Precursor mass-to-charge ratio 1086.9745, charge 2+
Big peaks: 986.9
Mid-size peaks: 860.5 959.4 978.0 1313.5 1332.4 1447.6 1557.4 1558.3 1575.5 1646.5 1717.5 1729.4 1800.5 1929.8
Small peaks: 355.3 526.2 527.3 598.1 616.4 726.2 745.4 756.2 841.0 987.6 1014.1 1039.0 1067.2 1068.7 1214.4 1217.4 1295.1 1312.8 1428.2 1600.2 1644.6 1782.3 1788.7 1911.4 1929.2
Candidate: AEPSAAAQDDEEVDESGVEPK (confidence 99%)
Modifications: none; Precursor mass error: +0.1 ppm; Share of listed intensity explained: 80%; Bond coverage: 15 of 20; From protein: Nascent polypeptide associated complex alpha chain (Os01g0938900, Q7F347); Location: 146-166; Precursor neutral mass: 2171.934 Da; Order not shown by the fragments: A1-E2, P3-S4, G17-V18, P20-K21
Matched peaks:
355.3  y(3)-H2O
527.3  b(6)
616.4  y(6)
726.2  b(8)
745.4  y(7)
860.5  y(8)
959.4  y(9)
978.0  y(19)-H2O 2+
986.9  y(19) 2+
1214.4  b(12)
1217.4  y(11)
1313.5  b(13)
1332.4  y(12)
1447.6  y(13)
1575.5  y(14)
1644.6  b(16)
1646.5  y(15)
1717.5  y(16)
1788.7  y(17)
1800.5  b(18)
1929.8  b(19)

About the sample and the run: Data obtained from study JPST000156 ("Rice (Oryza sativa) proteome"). In terms of species, the sample is from Oryza sativa. Tryptic digests of cultured rice cell proteins, optionally fractionated by SCX or IEF; nanoLC-MS/MS on an LTQ Orbitrap hybrid ion trap-orbitrap. Experimental condition: material: undifferentiated cultured cells; extract: tryptic digest; fraction: SCX flow-through. Peptides were generated by digestion with trypsin. MS2 spectra: CID, acquired on LTQ Orbitrap. Low-resolution MS/MS; allow 0.5 m/z on fragment masses.